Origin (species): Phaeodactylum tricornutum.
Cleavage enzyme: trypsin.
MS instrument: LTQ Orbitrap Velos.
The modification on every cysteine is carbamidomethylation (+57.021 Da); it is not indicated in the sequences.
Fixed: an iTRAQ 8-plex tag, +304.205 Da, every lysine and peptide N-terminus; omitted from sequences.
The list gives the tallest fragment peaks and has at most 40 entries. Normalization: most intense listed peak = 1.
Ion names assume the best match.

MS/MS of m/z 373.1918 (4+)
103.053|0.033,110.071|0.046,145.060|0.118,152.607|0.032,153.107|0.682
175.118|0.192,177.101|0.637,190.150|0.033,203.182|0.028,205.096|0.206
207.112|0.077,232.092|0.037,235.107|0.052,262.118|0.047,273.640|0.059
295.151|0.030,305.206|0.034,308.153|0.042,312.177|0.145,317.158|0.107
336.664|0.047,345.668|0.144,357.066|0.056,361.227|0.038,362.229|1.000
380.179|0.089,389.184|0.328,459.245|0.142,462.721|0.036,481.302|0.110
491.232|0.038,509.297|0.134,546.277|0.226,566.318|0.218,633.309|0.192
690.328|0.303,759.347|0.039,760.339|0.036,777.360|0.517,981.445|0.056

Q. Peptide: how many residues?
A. The peptide is 11 residues long.

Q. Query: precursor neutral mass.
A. 1488.738 Da [(m/z − 1.00728) × 4].

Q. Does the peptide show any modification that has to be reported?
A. No reportable modification.

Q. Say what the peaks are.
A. 175.118 is y1+ | 312.177 is y2+ | 459.245 is y3+ | 546.277 is y4+ | 273.640 is y4++ | 633.309 is y5+ | 317.158 is y5++ | 690.328 is y6+ | 345.668 is y6++ | 777.360 is y7+ | 389.184 is y7++ | 462.721 is y8++ | 981.445 is y9+ | 491.232 is y9++ | 362.229 is b1+ | 509.297 is b2+ | 566.318 is b3+ | 295.151 is y2-NH3+ | 308.153 is y5-H2O++ | 336.664 is y6-H2O++ | 759.347 is y7-H2O+ | 760.339 is y7-NH3+ | 380.179 is y7-H2O++ | 481.302 is a2+ | 145.060 is internal SG | 177.101 is internal FG-CO | 205.096 is internal FG | 207.112 is internal FS-CO | 232.092 is internal SGS | 235.107 is internal FS | 110.071 is Imm-H

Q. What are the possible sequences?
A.
1. GFGFSGSSFHR, probability 0.99

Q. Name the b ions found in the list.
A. b1, b2 and b3.

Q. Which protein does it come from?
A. Peptidyl-prolyl cis-trans isomerase (PHATRDRAFT_43152, B7FQT3), residues 45 to 55.